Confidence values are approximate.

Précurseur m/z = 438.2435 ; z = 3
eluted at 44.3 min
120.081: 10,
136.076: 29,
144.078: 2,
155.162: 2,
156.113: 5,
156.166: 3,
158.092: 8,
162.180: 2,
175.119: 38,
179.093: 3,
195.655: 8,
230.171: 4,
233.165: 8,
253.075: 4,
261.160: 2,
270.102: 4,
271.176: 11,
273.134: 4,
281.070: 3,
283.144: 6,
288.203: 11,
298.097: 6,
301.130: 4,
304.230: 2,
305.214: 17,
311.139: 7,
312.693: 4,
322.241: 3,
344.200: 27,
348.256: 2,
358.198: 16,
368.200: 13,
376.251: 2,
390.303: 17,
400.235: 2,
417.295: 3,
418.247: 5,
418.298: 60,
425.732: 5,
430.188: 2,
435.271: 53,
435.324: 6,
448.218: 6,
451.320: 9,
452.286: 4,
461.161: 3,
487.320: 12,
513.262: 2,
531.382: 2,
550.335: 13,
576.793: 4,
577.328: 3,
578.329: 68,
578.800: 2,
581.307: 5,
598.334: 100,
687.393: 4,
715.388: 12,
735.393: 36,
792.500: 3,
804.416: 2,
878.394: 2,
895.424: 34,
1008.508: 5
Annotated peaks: 175.119 is y1 +R, 288.203 is y2 +I, 435.271 is y3 +F, 598.334 is y4 +Y, 735.393 is y5 +H, 368.200 is y5(2+), 895.424 is y6 +C[Carbamidomethyl], 448.218 is y6(2+), 418.298 is b1 +[TMTpro]-I, 578.329 is b2 +C[Carbamidomethyl], 715.388 is b3 +H, 358.198 is b3(2+), 513.262 is b5(2+) +YF, 158.092 is y1-NH3, 271.176 is y2-NH3, 418.247 is y3-NH3, 581.307 is y4-NH3, 878.394 is y6-NH3, 390.303 is a1, 550.335 is a2, 687.393 is a3, 233.165 is int. FI-CO, 261.160 is int. FI, 270.102 is int. C[Carbamidomethyl]H-CO, 273.134 is int. HY-CO, 283.144 is int. YF-CO, 298.097 is int. C[Carbamidomethyl]H, 301.130 is int. HY, 311.139 is int. YF, 461.161 is int. C[Carbamidomethyl]HY, 120.081 is F immonium, 136.076 is Y immonium, 305.214 is intact tag
Candidate: [TMTpro]-IC[Carbamidomethyl]HYFIR [high, 99%]
Calculated mass: 1311.7083 Da; Intensity explained: 82%; Cleavages seen: 6 of 6; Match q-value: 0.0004; From protein: NAD-dependent protein deacetylase sirtuin-2 (Sirt2, Q8VDQ8); Residues: 147-153; Precursor neutral mass: 1311.709 Da; Termini: one end was not made by the enzyme; Order not shown by the fragments: none

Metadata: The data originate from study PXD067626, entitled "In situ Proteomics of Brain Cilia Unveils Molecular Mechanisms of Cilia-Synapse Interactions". The sample originates from Mus musculus. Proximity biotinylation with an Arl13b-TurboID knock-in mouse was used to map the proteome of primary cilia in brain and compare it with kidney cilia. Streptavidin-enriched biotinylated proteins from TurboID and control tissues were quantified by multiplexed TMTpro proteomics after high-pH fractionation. The sample: extract: streptavidin-enriched biotinylated proteins; fraction: fraction 10. Protein cleavage by trypsin. Fragmentation method: HCD.